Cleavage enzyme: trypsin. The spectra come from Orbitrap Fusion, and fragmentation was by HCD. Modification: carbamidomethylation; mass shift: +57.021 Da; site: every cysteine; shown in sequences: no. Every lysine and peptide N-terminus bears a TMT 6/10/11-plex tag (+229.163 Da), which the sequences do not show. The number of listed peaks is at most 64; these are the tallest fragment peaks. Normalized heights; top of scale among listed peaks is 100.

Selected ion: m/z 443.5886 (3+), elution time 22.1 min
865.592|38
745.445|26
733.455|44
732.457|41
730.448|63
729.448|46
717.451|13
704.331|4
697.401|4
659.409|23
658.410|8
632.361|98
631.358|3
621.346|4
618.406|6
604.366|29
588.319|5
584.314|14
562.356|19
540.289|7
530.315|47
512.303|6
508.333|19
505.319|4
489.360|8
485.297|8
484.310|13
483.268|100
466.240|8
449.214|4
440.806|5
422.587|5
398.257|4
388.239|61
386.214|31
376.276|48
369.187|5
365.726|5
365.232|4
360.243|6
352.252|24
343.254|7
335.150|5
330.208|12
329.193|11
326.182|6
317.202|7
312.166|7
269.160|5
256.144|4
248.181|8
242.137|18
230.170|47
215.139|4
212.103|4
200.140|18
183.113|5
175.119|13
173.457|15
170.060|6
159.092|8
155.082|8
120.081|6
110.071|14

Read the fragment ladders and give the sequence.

Converting the precursor at m/z 443.5886 (3+) to neutral mass gives 1327.744 Da.

Reading the y ions from the C-terminus, with water plus a proton (19.018) as the start:
y1 175.119: +156.101 = R
y3 329.193: +154.074 = tentatively G + P, order unknown
y4 386.214: +57.021 = G
y5 483.268: +97.054 = P
y6 584.314: +101.046 = T
y7 697.401: +113.087 = L/I
Taking the last y ion from MH+ leaves 631.35 = an open gap

With a proton (1.007) as the starting point, the b ladder from the N-terminus reads:
b1 317.202: +316.195 = S with the terminal +229.16
b2 388.239: +71.037 = A
b3 485.297: +97.058 = P
b4 632.361: +147.064 = F
b5 745.445: +113.084 = L/I

Result: SAPFLTPG[154.074]R, incomplete where a mass is shown. L is written for L/I.

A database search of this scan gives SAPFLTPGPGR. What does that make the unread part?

The gap of 154.074 is PG, calculated 154.074.
Calculated mass 1327.745 Da; observed 1327.744 Da.

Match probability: 99%
Assignments: 120.081 is imm(F), 175.119 is y1, 212.103 is internal-GPG, 230.170 is cleaved tag, 242.137 is y5^2, 312.166 is y3-NH3, 317.202 is b1, 329.193 is y3, 360.243 is a2, 369.187 is y4-NH3, 386.214 is y4, 388.239 is b2, 466.240 is y5-NH3, 483.268 is y5, 485.297 is b3, 584.314 is y6, 604.366 is a4, 632.361 is b4, 697.401 is y7, 717.451 is a5, 745.445 is b5